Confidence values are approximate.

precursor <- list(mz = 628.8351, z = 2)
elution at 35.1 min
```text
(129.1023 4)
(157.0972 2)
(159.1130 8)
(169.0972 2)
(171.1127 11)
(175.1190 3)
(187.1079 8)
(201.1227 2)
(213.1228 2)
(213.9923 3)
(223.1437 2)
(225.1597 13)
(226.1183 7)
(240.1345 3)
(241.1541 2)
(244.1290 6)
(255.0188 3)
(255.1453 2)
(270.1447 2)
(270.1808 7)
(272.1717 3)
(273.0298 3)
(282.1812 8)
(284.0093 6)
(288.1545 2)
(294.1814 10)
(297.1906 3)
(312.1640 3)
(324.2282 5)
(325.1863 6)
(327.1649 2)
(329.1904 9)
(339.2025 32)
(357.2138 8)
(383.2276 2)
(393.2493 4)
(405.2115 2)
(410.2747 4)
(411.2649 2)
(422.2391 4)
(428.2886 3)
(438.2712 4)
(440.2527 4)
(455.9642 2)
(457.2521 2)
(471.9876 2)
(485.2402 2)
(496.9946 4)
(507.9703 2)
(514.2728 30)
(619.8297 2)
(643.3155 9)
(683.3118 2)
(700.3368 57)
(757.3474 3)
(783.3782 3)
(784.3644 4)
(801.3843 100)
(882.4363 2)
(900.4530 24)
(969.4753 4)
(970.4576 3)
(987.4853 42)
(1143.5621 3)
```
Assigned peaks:
175.1190  y1 +R
272.1717  y2 +P
329.1904  y3 +G
457.2521  y4 +Q
514.2728  y5 +G
643.3155  y6 +E
700.3368  y7 +G
801.3843  y8 +T
900.4530  y9 +V
987.4853  y10 +S
171.1127  b2 +LG
270.1808  b3 +V
357.2138  b4 +S
255.1453  y2-NH3
312.1640  y3-NH3
683.3118  y7-NH3
783.3782  y8-H2O
784.3644  y8-NH3
882.4363  y9-H2O
969.4753  y10-H2O
970.4576  y10-NH3
485.2402  y10-H2O++
339.2025  b4-H2O
438.2712  b5-H2O
619.8297  precursor-H2O++
129.1023  int. GV-CO
157.0972  int. GV
159.1130  int. VS-CO
169.0972  int. VS-H2O
187.1079  int. VS
201.1227  int. VT
226.1183  int. GVS-H2O
244.1290  int. GVS
270.1447  int. SVT-H2O
288.1545  int. SVT
Best hit: LGVSVTGEGQGPR (99%)
Mods: none
Molecular formula: C52H89N17O19
Calculated mass: 1255.6521 Da
Precursor error: +2.8 ppm
Share of listed intensity explained: 79%
Backbone bonds with an ion: 11 of 12
Source protein: Interleukin-9 receptor (IL9R, Q01113)
Residues: 38-50
Species: Homo sapiens
Residues whose order the peaks leave open: L1-G2

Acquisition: The sample analysed here came from Homo sapiens. Fragmentation: HCD.